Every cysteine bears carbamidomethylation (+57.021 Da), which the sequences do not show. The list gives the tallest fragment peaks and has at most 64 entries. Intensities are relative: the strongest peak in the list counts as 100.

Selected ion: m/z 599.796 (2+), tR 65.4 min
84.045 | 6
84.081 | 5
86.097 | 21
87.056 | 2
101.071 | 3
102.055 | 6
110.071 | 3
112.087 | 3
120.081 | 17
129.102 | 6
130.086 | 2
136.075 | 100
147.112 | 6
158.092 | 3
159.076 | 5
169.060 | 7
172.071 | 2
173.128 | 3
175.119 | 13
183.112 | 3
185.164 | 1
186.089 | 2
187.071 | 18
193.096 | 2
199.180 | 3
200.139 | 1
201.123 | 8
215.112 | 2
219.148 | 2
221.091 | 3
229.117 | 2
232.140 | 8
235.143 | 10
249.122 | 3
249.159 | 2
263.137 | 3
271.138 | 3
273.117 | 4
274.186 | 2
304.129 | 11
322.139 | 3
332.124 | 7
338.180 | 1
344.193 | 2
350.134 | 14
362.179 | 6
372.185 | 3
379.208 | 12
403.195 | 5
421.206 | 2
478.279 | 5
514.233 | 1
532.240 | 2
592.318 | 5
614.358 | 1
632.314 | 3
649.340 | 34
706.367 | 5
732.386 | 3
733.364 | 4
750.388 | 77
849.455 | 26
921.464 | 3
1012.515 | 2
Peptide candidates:
* EGYVTGNVFGR, 0.99
Molecular formula: C53H79N15O17; Calculated monoisotopic mass: 1197.5778 Da; Intensity explained: 82%; Bond coverage: 9 of 10; Measured neutral mass: 1197.577 Da; Residues the ladder does not order: E1-G2
Peaks accounted for:
84.045 | 6 (immonium E-H2O)
84.081 | 5 (?)
86.097 | 21 (?)
87.056 | 2 (immonium N)
101.071 | 3 (?)
102.055 | 6 (a1)
110.071 | 3 (?)
112.087 | 3 (immonium R-NH3)
120.081 | 17 (immonium F)
129.102 | 6 (?)
130.086 | 2 (?)
136.075 | 100 (immonium Y)
147.112 | 6 (?)
158.092 | 3 (y1-NH3)
159.076 | 5 (a2)
169.060 | 7 (b2-H2O)
172.071 | 2 (int. GN)
173.128 | 3 (int. VT-CO)
175.119 | 13 (y1)
183.112 | 3 (int. VT-H2O)
185.164 | 1 (?)
186.089 | 2 (?)
187.071 | 18 (b2)
193.096 | 2 (int. GY-CO)
199.180 | 3 (?)
200.139 | 1 (?)
201.123 | 8 (int. VT)
215.112 | 2 (y2-NH3)
219.148 | 2 (?)
221.091 | 3 (int. GY)
229.117 | 2 (?)
232.140 | 8 (y2)
235.143 | 10 (int. YV-CO)
249.122 | 3 (?)
249.159 | 2 (?)
263.137 | 3 (int. YV)
271.138 | 3 (int. GNV)
273.117 | 4 (int. TGN)
274.186 | 2 (?)
304.129 | 11 (?)
322.139 | 3 (a3)
332.124 | 7 (b3-H2O)
338.180 | 1 (?)
344.193 | 2 (?)
350.134 | 14 (b3)
362.179 | 6 (y3-NH3)
372.185 | 3 (int. VTGN)
379.208 | 12 (y3)
403.195 | 5 (?)
421.206 | 2 (int. GYVT)
478.279 | 5 (y4)
514.233 | 1 (?)
532.240 | 2 (b5-H2O)
592.318 | 5 (y5)
614.358 | 1 (?)
632.314 | 3 (y6-NH3)
649.340 | 34 (y6)
706.367 | 5 (?)
732.386 | 3 (?)
733.364 | 4 (y7-NH3)
750.388 | 77 (y7)
849.455 | 26 (y8)
921.464 | 3 (?)
1012.515 | 2 (y9)

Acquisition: The digest was prepared with trypsin. Instrument | Q Exactive HF.